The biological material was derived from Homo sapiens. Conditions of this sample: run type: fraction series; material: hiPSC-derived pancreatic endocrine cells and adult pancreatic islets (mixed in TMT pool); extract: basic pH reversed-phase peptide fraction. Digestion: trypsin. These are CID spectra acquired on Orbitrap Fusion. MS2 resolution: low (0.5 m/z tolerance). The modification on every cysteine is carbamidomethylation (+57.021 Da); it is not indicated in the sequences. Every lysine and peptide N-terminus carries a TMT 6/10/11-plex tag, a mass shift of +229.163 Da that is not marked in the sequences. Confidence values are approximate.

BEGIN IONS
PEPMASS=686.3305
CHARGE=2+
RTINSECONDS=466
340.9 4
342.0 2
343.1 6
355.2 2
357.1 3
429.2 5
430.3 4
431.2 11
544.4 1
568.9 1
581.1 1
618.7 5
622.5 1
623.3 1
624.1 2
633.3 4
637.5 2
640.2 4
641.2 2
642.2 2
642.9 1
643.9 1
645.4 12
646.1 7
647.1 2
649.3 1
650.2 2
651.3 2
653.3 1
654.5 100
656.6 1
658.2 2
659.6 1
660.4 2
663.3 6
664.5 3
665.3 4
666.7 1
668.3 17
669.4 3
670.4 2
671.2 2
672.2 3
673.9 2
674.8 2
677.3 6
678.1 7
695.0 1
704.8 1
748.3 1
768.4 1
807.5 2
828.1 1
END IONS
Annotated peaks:
b4-H2O 654.5
b4 672.2
Rank 1: QGEQYM[Oxidation]NTR (80%)